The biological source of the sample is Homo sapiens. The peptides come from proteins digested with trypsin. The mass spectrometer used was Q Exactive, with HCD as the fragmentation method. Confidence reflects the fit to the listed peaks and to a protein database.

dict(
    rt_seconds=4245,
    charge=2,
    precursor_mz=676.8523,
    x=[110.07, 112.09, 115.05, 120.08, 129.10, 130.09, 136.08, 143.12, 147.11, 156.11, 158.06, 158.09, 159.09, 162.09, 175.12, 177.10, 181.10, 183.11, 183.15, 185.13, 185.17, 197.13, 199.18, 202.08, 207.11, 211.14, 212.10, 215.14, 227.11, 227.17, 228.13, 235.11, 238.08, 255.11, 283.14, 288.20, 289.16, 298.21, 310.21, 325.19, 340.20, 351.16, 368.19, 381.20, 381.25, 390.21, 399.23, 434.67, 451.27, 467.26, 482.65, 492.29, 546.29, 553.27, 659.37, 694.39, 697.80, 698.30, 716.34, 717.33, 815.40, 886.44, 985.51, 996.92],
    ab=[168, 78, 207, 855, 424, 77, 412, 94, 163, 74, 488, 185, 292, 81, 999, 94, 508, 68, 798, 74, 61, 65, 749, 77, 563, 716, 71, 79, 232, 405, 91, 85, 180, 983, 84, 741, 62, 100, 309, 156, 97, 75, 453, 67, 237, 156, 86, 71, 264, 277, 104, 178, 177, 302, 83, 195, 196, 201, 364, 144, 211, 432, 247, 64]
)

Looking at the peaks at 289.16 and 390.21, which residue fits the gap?
The match is threonine (T): gap 101.05, residue mass 101.05.

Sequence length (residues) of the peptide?
11 residues in total.

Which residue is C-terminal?
Arginine (R)

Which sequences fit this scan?
- [+43.0058]-NPLVAVYYTNR (85%)

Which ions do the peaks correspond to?
y1+ = 175.12; y2+ = 289.16; y3+ = 390.21; y4+ = 553.27; y5+ = 716.34; y6+ = 815.40; y7+ = 886.44; y8+ = 985.51; b1+ = 158.06; b2+ = 255.11; b3+ = 368.19; b4+ = 467.26; y1-NH3+ = 158.09; b2-NH3+ = 238.08; b3-NH3+ = 351.16; a2+ = 227.11; a3+ = 340.20; PLV internal = 310.21; PLVA internal = 381.25; R-NH3 immonium = 112.09; Y immonium = 136.08